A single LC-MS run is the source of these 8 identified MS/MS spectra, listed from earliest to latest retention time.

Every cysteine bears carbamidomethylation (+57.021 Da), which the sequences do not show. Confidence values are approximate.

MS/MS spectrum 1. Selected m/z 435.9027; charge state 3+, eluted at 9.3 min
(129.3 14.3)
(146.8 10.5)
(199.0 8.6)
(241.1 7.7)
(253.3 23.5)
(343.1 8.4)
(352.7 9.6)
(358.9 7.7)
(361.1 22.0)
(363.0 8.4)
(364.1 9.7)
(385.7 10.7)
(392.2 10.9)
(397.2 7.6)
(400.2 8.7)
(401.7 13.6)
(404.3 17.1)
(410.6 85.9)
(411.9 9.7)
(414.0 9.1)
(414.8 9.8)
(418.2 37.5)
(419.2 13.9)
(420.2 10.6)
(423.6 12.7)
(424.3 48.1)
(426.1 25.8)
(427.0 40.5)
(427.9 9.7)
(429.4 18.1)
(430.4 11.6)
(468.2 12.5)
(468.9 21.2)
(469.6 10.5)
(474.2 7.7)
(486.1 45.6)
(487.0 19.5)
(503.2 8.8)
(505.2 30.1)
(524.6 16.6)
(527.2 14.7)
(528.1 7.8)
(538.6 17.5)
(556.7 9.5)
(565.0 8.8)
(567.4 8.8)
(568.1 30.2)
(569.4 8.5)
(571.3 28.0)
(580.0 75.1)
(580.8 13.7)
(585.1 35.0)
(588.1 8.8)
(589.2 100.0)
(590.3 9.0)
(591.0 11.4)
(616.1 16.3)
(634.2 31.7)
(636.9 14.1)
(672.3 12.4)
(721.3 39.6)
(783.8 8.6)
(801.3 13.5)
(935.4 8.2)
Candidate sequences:
#1 KELDVSETKEK, probability 99%
Mods: none; Formula: C55H96N14O22; Mass error: +3.0 ppm; Share of listed intensity explained: 51%; Cleavages seen: 8 of 10; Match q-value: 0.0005
Explained peaks: y(10)++ (589.2), y(7)++ (410.6), b(10)++ (580.0), b(4) (486.1), y(6) (721.3), b(5) (585.1), y(5) (634.2), y(4) (505.2), b(10)-H2O++ (571.3), y(4)++ (253.3), y(6)++ (361.1), b(4) iso1 (487.0), y(9)++ (524.6), y(7)-H2O++ or b(7)++ (401.7), b(7) (801.3), y(8)++ or b(4)-H2O (468.2), b(6) (672.3), b(7)-H2O++ (392.2), a(3) (343.1), y(8) (935.4)

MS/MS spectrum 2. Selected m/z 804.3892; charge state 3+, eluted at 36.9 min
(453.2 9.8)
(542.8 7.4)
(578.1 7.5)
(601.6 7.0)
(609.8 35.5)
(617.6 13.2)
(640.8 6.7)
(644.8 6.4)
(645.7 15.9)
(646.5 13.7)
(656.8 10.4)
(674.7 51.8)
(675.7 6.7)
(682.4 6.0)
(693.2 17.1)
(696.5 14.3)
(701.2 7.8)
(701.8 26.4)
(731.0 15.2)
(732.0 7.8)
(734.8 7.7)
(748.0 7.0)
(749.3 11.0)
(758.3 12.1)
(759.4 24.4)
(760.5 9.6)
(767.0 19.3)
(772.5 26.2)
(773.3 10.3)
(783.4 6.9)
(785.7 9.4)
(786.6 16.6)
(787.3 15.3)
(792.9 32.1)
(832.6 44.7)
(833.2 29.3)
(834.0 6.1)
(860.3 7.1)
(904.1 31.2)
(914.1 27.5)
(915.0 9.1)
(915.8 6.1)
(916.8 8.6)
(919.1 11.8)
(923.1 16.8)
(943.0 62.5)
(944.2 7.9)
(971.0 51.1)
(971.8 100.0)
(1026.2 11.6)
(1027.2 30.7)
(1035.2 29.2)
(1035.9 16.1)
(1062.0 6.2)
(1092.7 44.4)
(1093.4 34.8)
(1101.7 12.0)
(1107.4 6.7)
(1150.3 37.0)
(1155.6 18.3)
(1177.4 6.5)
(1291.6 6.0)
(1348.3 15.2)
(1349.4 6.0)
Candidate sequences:
#1 LNDQGGYFDLAPTDLGENCRR, probability 90%
Mods: only the fixed ones; Formula: C101H155N31O36S; Mass error: +20.1 ppm; Share of listed intensity explained: 31%; Cleavages seen: 11 of 20; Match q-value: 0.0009
Explained peaks: y(17)++ (971.0), y(14)++ (832.6), y(19)++ (1092.7), y(10)++ or y(15)+++ (609.8), b(17)++ (904.1), y(18)++ (1035.2), y(15)++ (914.1), y(12)++ (701.8), y(13)++ (759.4), y(20)+++ (767.0), y(18)-H2O++ (1026.2), b(4)-H2O or y(7)++ (453.2), b(11)-NH3 (1177.4), y(11)++ (644.8), b(12) (1291.6)

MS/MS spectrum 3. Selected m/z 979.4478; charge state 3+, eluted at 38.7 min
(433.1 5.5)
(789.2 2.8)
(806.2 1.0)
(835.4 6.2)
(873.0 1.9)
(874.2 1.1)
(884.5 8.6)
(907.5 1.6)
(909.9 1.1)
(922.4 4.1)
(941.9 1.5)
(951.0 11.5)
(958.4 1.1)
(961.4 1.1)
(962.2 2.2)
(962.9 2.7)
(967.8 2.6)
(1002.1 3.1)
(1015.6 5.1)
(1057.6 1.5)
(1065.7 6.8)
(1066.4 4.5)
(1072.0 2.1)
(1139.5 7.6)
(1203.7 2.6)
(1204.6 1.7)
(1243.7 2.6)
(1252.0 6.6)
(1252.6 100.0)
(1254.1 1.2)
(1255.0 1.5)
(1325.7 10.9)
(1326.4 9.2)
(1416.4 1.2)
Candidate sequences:
#1 NGNFPEFTEPDESYHGIVYTESFEK, probability 90%
Mods: none; Formula: C133H182N30O46; Mass error: +13.3 ppm; Share of listed intensity explained: 77%; Cleavages seen: 8 of 24; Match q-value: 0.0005
Explained peaks: y(21)++ (1252.6), y(16)++ (951.0), y(22)++ (1325.7), y(22)+++ (884.5), y(19)++ (1139.5), y(18)++ (1065.7), y(21)+++ (835.4), b(4) (433.1), y(17)++ (1015.6), y(23)+++ (922.4), b(7)-NH3 (789.2), y(21)-H2O++ (1243.7), b(17)++ (967.8)

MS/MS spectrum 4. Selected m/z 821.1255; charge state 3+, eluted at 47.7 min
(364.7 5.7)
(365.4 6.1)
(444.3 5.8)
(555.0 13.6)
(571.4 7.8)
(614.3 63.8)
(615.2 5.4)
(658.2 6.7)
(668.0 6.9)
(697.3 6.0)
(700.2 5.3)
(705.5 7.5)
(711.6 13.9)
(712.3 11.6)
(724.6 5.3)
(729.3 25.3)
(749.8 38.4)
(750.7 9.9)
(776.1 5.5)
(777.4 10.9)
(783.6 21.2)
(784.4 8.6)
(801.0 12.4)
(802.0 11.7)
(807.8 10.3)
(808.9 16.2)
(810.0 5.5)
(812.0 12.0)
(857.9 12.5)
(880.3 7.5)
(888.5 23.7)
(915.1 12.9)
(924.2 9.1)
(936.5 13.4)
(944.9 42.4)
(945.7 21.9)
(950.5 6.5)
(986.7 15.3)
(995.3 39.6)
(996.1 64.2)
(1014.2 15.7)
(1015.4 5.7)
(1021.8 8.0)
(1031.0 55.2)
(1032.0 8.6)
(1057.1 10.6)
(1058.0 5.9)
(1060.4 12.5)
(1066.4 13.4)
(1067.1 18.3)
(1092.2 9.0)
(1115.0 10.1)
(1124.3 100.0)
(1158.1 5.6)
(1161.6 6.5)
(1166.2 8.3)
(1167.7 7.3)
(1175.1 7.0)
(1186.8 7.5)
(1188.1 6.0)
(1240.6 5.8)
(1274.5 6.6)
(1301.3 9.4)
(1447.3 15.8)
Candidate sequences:
#1 LTDAATLEEDKLFATLDPLTRK, probability 90%
Mods: none; Formula: C109H181N27O37; Mass error: +17.7 ppm; Share of listed intensity explained: 51%; Cleavages seen: 12 of 21; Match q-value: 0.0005
Explained peaks: y(20)++ (1124.3), y(5) (614.3), y(18)++ (1031.0), y(16)++ (944.9), y(17)++ (995.3), y(20)+++ (749.8), y(6) (729.3), y(15)++ (888.5), y(21)+++ (783.6), y(19)+++ (711.6), y(19)++ (1066.4), b(16)-H2O++ (857.9), y(6)-NH3 (712.3), y(20)-H2O++ (1115.0), y(11) (1274.5), y(10) (1161.6), y(6)++ (365.4), b(21)++ (1158.1), y(5) iso1 (615.2)

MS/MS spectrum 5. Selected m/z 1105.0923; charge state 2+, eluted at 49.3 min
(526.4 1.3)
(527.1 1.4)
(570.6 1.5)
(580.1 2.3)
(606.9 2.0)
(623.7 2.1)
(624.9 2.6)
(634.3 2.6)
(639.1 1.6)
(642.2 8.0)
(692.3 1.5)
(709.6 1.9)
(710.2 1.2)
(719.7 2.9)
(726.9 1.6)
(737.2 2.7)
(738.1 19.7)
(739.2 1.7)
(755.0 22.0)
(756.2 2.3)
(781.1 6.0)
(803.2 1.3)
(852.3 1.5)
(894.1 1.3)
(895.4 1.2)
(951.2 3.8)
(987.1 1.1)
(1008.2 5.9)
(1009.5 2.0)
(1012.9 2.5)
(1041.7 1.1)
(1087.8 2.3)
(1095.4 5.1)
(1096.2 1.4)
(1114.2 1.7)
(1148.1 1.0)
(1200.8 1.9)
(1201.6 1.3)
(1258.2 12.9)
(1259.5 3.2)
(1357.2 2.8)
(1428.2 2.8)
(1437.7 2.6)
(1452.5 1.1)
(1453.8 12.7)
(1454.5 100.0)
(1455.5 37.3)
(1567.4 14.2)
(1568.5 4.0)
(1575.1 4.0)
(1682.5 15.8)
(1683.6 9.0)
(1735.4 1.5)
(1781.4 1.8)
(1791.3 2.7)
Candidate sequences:
#1 LANEVDLPVYSNLFTDSIAK, probability 90%
Mods: none; Formula: C100H157N23O33; Mass error: +17.5 ppm; Share of listed intensity explained: 79%; Cleavages seen: 9 of 19; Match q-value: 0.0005
Explained peaks: y(13) (1454.5), y(13) iso1 (1455.5), b(7) (755.0), b(7)-NH3 (738.1), y(15) (1682.5), y(14) (1567.4), y(11) (1258.2), y(15) iso1 (1683.6), b(6) (642.2), y(7) (781.1), y(9) (1008.2), y(10) (1095.4), y(14) iso1 (1568.5), b(9) (951.2), y(12) (1357.2), b(7)-H2O (737.2), b(6)-NH3 (624.9), y(18)++ (1012.9), b(7) iso1 (756.2), b(7)-NH3 iso1 (739.2)

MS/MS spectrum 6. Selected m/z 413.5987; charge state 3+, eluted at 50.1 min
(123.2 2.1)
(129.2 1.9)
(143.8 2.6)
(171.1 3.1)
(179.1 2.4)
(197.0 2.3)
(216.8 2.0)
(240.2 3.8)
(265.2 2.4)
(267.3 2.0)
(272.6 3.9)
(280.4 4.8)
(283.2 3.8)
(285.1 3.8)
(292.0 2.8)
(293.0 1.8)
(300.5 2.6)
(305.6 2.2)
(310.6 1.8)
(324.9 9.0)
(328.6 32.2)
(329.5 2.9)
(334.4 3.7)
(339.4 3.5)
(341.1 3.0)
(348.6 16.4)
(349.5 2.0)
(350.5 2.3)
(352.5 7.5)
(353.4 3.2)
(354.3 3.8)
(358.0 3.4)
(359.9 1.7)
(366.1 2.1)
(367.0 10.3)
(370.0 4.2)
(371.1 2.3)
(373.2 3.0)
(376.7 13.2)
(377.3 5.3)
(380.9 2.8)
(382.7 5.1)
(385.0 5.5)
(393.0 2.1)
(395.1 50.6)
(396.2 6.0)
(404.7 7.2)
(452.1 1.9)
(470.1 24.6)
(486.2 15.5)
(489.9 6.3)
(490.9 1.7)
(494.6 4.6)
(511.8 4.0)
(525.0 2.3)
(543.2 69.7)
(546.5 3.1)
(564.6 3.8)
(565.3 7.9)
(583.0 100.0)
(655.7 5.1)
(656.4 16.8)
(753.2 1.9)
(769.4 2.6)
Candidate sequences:
#1 SEGPVLIGILLK, probability 99%
Mods: none; Formula: C58H103N13O16; Mass error: +7.8 ppm; Share of listed intensity explained: 54%; Cleavages seen: 6 of 11; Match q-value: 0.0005
Explained peaks: b(6) (583.0), y(5) (543.2), y(6)++ (328.6), b(5) (470.1), y(6) (656.4), b(7)++ (348.6), y(4) (486.2), y(10)++ (511.8), y(3) (373.2), b(6)++ (292.0), y(7) (769.4), b(8) (753.2)

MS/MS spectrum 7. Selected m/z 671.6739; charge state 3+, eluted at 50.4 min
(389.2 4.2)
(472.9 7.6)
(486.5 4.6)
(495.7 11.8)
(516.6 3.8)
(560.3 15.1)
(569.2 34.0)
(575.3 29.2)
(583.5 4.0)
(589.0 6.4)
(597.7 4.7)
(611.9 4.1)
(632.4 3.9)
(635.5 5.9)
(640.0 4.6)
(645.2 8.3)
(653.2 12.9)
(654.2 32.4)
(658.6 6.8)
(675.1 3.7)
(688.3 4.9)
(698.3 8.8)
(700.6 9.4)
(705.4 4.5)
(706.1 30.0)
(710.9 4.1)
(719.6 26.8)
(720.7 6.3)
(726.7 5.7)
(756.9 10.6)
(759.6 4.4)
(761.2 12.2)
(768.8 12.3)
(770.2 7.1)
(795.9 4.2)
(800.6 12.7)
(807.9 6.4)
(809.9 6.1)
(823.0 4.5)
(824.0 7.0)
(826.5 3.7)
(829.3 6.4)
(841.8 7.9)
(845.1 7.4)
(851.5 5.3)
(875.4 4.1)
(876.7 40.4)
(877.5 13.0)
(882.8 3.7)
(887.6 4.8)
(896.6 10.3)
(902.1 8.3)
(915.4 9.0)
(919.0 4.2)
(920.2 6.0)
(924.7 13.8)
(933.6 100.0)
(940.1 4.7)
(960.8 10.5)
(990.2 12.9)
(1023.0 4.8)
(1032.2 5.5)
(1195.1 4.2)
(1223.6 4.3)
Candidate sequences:
#1 M[Oxidation]KATNVESLFGLMDEAIK, probability 99%
Mods: oxidation on M1; Formula: C87H145N21O29S2; Mass error: +2.0 ppm; Share of listed intensity explained: 43%; Cleavages seen: 6 of 17; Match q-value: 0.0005
Explained peaks: y(17)++ (933.6), y(8) (876.7), y(10)++ or b(10)++ (569.2), b(12)++ (654.2), y(6) (706.1), y(5) (575.3), b(14)-NH3++ or b(14)-H2O++ (768.8), b(9)++ (495.7), y(6)-H2O (688.3), y(11) (1223.6)

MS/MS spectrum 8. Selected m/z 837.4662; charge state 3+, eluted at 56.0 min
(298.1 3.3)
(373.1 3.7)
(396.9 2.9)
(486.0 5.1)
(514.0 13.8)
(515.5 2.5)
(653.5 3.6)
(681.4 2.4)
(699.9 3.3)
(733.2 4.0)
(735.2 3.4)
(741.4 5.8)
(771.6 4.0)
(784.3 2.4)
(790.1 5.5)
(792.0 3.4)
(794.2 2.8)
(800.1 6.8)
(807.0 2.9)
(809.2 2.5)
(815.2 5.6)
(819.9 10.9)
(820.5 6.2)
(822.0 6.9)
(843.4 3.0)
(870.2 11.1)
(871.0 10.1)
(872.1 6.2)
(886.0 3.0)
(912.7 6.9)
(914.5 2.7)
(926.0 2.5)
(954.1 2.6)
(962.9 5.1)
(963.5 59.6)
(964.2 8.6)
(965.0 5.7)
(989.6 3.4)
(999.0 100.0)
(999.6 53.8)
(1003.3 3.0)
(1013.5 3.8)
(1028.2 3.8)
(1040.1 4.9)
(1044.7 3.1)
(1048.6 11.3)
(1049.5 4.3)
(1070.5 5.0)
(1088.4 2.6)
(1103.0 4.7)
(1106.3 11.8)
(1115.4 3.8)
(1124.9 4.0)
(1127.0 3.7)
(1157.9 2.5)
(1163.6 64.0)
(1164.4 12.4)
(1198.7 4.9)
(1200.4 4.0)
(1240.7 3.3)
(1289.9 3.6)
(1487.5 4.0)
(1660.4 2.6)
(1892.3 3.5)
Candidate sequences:
#1 LADDVADATADVIIGLGGGKIIDVAK, probability 99%
Mods: none; Formula: C110H188N28O38; Mass error: +5.1 ppm; Share of listed intensity explained: 52%; Cleavages seen: 11 of 25; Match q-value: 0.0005
Explained peaks: y(21)++ (999.0), y(24)++ (1163.6), y(20)++ (963.5), b(5) (514.0), y(23)++ (1106.3), y(22)++ (1048.6), y(18)++ (870.2), y(17)++ (819.9), y(11) (1070.5), y(13) (1240.7), y(8) (843.4), y(16)++ (784.3)

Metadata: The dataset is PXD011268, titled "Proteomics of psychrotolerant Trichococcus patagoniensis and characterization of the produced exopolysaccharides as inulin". Sample source (organism): Trichococcus patagoniensis. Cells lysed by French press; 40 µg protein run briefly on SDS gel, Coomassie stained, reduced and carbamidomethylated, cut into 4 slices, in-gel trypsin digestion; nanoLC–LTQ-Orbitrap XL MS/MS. Experimental condition: strain: DSM 18806T; material: cells; treatment: growth at 0 °C; extract: French press lysate, in-gel tryptic digest; fraction: gel slice c. The enzyme used for digestion was trypsin. Fragmentation = CID. Fragment m/z values are accurate only to about 0.5.